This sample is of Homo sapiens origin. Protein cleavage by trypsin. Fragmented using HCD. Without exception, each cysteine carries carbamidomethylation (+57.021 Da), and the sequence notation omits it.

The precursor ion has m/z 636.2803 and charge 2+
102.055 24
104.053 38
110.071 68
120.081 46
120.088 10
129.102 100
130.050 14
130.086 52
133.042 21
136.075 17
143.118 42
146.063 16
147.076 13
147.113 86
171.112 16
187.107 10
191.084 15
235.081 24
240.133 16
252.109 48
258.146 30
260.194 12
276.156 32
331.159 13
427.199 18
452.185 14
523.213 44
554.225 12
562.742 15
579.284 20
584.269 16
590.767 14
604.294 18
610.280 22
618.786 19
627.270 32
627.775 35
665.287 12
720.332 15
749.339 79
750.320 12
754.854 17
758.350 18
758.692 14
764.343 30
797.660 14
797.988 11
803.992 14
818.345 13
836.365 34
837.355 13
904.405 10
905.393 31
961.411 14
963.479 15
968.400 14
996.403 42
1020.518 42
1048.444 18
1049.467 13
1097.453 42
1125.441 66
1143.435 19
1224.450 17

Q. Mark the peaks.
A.
* 147.113 = y1
* 276.156 = y2
* 523.213 = y4
* 562.742 = y9²⁺
* 749.339 = b6
* 836.365 = b7
* 996.403 = b8
* 1125.441 = b9
* 129.102 = y1-H2O
* 130.086 = y1-NH3
* 258.146 = y2-H2O
* 554.225 = b9-H2O²⁺
* 968.400 = a8
* 1097.453 = a9
* 627.270 = precursor-H2O²⁺
* 102.055 = imm E
* 120.081 = imm F
* 133.042 = imm C(cam)
* 627.775 = precursor-H2O²⁺+i

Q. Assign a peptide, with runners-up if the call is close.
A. FGIRCDSCEK
ID confidence: confident, 98%
Competing matches: none in contention